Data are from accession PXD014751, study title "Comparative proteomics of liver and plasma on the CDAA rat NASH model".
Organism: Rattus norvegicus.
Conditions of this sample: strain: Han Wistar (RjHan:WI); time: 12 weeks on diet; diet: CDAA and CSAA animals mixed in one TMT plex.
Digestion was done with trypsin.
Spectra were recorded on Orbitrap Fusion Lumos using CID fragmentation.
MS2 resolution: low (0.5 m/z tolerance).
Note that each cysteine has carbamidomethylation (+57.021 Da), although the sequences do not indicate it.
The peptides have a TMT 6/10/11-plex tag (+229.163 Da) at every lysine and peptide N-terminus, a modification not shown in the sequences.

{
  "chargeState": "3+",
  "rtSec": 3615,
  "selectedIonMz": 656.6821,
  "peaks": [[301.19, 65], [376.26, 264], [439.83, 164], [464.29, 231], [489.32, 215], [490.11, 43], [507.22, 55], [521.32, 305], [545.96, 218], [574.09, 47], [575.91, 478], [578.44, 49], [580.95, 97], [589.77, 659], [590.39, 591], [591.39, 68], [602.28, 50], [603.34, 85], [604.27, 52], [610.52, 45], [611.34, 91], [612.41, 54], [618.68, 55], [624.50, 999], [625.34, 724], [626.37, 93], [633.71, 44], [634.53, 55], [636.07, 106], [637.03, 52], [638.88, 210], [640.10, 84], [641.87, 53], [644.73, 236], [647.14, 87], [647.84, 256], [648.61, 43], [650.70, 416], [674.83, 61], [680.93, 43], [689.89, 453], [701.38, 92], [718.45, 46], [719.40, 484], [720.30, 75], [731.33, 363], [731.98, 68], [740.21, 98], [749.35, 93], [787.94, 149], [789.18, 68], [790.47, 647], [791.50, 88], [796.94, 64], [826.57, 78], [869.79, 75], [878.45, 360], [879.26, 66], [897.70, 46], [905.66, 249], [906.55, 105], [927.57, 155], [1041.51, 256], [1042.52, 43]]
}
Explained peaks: 376.26 y1, 489.32 y2, 590.39 y3, 719.40 y4, 790.47 y5, 927.57 y6, 464.29 y6++, 545.96 y7++, 610.52 y8++, 826.57 y12++, 749.35 b5, 878.45 b6, 439.83 b6++, 1041.51 b7, 521.32 b7++, 589.77 b8++, 689.89 b10++, 740.21 b11++, 796.94 b12++, 701.38 y4-H2O, 580.95 b8-H2O++, 787.94 b12-H2O++, 731.33 b5-H2O or b11-H2O++, 650.70 parent-H2O+++, 591.39 y3 iso1, 720.30 y4 iso1, 791.50 y5 iso1, 879.26 b6 iso1, 1042.52 b7 iso1
Best hit: SHGTHEYHAETIK, 99%
PTMs: only the fixed ones | Calculated monoisotopic mass: 1967.0267 Da | Error: -1.1 ppm | Intensity explained: 58% | Backbone bonds with an ion: 9 of 12 | Precursor neutral mass: 1967.024 Da | Order not shown by the fragments: H2-H5